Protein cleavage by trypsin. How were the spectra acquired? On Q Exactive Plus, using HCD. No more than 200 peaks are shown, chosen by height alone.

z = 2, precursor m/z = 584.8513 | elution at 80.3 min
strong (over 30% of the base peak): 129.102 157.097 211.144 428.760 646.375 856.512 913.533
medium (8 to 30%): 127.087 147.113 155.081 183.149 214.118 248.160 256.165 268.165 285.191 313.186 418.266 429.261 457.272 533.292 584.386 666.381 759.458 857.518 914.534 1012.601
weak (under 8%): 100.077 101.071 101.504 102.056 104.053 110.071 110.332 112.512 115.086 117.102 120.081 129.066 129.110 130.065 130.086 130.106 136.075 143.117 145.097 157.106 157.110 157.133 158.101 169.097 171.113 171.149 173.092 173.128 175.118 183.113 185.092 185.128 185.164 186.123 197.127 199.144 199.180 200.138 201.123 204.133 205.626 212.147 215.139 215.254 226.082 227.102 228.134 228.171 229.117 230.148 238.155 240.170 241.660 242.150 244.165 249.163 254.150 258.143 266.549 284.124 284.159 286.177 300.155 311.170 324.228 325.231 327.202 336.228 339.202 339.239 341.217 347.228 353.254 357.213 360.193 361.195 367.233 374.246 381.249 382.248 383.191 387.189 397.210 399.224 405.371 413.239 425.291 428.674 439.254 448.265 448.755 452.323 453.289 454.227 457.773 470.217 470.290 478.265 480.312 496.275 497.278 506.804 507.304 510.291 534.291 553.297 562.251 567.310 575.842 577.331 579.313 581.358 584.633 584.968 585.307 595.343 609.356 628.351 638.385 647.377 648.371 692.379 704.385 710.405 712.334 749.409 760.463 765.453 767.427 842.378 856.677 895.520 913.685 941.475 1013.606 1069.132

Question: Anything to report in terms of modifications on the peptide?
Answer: No, there is none to report.

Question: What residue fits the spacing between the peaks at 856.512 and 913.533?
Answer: The two peaks differ by 57.021; this matches glycine (G), residue mass 57.021.

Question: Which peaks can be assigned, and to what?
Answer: y9 913.533, y8++ 428.760, a2 129.102, b2 157.097, y8 856.512, y6 646.375, PL internal 211.144, y10 1012.601, y5 533.292, y7 759.458, b3 256.165, y8++ isotope 429.261, y9++ 457.272, y9 isotope 914.534, PL-CO internal 183.149, y4 418.266, GP internal 155.081, y2 248.160, GPL internal 268.165, b4 313.186, y1 147.113, y8 isotope 857.518, a4 285.191, GP-CO internal 127.087, PLLD internal 439.254, PLLDA internal 510.291, y1-NH3 130.086, VT internal 201.123, y10 isotope 1013.606, GPLL internal 381.249, PLL internal 324.228, y3 347.228, VGP internal 254.150, b3-H2O 238.155, PLLDAV internal 609.356, parent-H2O++ 575.842, y5 isotope 534.291, LDA internal 300.155, y6 isotope 647.377, y9-H2O 895.520, AV-CO internal 143.117, y7 isotope 760.463, y10++ 506.804, y9++ isotope 457.773, VGPL internal 367.233, PLL internal isotope 325.231, LD internal 229.117, LDAV internal 399.224, PL internal isotope 212.147, VV-CO internal 171.149, AV internal 171.113, y2-H2O 230.148, y2 isotope 249.163, y9-NH3++ 448.755, VT-CO internal 173.128, VV internal 199.144, a3 228.171, VT-H2O internal 183.113, LLDA internal 413.239, y9-H2O++ 448.265, y10++ isotope 507.304, DAVT internal 387.189

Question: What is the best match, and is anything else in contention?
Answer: {"GVVGPLLDAVTK": "99%"}

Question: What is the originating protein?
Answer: BRO1 domain-containing protein (Mp_3g15580, A0AAF6B155), residues 297 to 308 (shared; other genes: 1).

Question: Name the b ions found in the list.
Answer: b2, b3 and b4.

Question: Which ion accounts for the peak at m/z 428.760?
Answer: The signal at m/z 428.760 corresponds to y8++, namely the last 8 residues (PLLDAVTK), charge 2+.

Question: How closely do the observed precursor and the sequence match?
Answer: Calculation gives m/z 584.8504, hence an error of +1.5 ppm.